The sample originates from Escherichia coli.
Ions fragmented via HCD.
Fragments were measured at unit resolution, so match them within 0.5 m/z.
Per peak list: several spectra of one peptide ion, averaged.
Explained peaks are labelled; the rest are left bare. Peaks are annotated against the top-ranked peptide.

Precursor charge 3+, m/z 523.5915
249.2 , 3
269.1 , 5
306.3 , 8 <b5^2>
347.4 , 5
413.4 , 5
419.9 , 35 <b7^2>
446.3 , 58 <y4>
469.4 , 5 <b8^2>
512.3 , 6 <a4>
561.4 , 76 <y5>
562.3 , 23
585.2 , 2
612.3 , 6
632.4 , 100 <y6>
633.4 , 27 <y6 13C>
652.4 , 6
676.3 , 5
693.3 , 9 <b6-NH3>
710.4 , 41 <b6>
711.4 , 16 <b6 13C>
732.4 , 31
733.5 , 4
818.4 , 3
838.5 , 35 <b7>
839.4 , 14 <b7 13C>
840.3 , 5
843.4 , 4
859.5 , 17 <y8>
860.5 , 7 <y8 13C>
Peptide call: NC(+57.02)QHAVQVADASIR - fairly high
PTMs: carbamidomethylation on C2 | Molecular formula: C63H105N23O22S | Calculated mass: 1567.7525 Da | Protein match: Inner membrane ABC transporter ATP-binding protein YddA (yddA, P31826) | Location: 362-375 | Taxon: Escherichia coli